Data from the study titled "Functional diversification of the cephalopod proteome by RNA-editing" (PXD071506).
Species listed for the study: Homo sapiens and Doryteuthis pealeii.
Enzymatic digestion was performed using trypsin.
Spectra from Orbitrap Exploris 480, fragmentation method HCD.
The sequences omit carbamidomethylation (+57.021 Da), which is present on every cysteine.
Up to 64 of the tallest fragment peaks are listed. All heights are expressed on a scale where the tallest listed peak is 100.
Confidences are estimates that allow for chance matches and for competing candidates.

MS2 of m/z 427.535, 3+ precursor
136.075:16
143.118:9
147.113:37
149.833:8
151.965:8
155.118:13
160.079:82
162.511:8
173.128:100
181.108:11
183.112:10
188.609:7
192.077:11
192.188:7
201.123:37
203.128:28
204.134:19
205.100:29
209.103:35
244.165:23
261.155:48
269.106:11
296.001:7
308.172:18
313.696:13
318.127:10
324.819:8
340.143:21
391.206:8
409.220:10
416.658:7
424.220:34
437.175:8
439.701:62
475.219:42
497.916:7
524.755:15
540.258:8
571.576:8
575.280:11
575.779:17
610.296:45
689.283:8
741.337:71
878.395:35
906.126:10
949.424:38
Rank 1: MTVAHMWYGGK
Assignment confidence: confident, 99%
Cleavages seen: 10 of 10
Precursor neutral mass: 1279.583 Da
Order taken from the database: none
Ion assignments: y1+ (147.113); y2+ (204.134); y3+ (261.155); y4+ (424.220); y5+ (610.296); y6+ (741.337); y7+ (878.395); y7++ (439.701); y8+ (949.424); y8++ (475.219); y9++ (524.755); y10++ (575.280); b5+ (540.258); a2+ (205.100); TV-CO internal (173.128); AH-CO internal (181.108); TV-H2O internal (183.112); TV internal (201.123); AH internal (209.103); HM internal (269.106); VAH internal (308.172); MW internal (318.127); AHM internal (340.143); TVAH internal (409.220); imm Y (136.075)